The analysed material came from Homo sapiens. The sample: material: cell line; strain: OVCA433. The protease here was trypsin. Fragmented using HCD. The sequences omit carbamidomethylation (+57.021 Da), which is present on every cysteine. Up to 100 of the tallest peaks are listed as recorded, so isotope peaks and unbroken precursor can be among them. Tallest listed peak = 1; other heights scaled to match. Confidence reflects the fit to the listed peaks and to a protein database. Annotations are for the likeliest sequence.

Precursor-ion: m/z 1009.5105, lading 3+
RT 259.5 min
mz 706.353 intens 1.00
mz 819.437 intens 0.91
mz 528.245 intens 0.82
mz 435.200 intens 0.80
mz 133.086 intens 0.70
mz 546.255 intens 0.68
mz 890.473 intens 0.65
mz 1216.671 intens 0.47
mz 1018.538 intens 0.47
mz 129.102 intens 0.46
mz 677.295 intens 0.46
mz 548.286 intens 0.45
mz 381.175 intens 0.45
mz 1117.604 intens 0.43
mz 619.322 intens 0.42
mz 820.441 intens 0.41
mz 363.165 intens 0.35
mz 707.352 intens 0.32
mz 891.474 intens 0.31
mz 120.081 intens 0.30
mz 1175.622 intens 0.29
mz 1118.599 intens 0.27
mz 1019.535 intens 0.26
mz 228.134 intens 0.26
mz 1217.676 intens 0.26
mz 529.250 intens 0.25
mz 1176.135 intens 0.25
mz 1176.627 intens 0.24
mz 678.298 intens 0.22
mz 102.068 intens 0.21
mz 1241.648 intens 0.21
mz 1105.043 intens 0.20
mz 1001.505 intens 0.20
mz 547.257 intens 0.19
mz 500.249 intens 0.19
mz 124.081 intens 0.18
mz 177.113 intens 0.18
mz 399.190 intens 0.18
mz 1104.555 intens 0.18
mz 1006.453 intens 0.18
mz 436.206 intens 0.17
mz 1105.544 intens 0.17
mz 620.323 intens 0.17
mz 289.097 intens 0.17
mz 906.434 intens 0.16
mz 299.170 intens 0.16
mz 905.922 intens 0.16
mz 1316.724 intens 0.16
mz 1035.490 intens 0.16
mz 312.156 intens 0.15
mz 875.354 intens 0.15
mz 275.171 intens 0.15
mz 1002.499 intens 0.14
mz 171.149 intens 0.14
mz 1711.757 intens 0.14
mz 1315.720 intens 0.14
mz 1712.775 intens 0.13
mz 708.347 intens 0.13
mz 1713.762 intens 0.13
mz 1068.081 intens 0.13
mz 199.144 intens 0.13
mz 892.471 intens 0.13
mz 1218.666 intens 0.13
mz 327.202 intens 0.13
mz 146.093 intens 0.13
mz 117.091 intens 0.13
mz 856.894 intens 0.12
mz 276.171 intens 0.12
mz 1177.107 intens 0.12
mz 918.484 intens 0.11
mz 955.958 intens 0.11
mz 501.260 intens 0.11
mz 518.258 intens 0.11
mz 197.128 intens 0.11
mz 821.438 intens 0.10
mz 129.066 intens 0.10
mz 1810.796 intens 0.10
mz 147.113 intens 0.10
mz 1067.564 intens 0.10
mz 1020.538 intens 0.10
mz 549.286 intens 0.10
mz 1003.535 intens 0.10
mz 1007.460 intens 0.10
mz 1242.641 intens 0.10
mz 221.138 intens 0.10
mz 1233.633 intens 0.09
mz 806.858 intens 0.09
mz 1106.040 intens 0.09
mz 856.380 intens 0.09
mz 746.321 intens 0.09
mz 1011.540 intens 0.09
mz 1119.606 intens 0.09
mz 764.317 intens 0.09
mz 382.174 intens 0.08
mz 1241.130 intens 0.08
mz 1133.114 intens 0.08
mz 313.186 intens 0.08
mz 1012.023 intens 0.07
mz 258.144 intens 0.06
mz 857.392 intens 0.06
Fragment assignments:
immonium F: 120.081
y1-H2O: 129.102
y1: 147.113
internal VV-CO: 171.149
a2: 197.128
internal VV: 199.144
internal VQ: 228.134
y2-NH3: 258.144
y2: 275.171
internal FK: 276.171
internal CQ: 289.097
internal VQA: 299.170
b3: 312.156
internal QAI: 313.186
internal VVQ: 327.202
b4-H2O: 381.175
b4: 399.190
y3: 435.200
y3 M+1: 436.206
y9-NH3^2+: 501.260
a5: 518.258
b5-H2O: 528.245
b5-H2O M+1: 529.250
b5: 546.255
b5 M+1: 547.257
y4: 548.286
y4 M+1: 549.286
y5: 619.322
y5 M+1: 620.323
b6: 677.295
b6 M+1: 678.298
y6: 706.353
y6 M+1: 707.352
b7-H2O: 746.321
b7: 764.317
b14^2+: 806.858
y7: 819.437
y7 M+1: 820.441
y7 M+2: 821.438
b15^2+: 856.380
b8-H2O: 875.354
y8: 890.473
y8 M+1: 891.474
y8 M+2: 892.471
b16^2+: 905.922
y9-NH3: 1001.505
y9-NH3 M+1: 1002.499
b9: 1006.453
b9 M+1: 1007.460
y9: 1018.538
y9 M+1: 1019.535
y9 M+2: 1020.538
y19^2+: 1067.564
b20^2+: 1104.555
y10: 1117.604
y10 M+1: 1118.599
y10 M+2: 1119.606
y21^2+: 1175.622
y11: 1216.671
y11 M+1: 1217.676
y22^2+: 1241.130
y12: 1315.720
y12 M+1: 1316.724
b15: 1711.757
b15 M+1: 1712.775
Top candidate: [-17.0265]-QISSFMSEISDEFKVVVVQAISALCQK
Assignment confidence: near certain
PTMs: cyclisation to pyroglutamate on the N-terminus
Chemical formula: C134H216N32O43S2
Share of listed intensity explained: 75%
Bond coverage: 20 of 26
Protein: Coatomer subunit gamma-1 (COPG1, Q9Y678)
Position in protein: 363-389
Neutral mass: 3025.510 Da
Order taken from the database: Q1-S3, S10-K14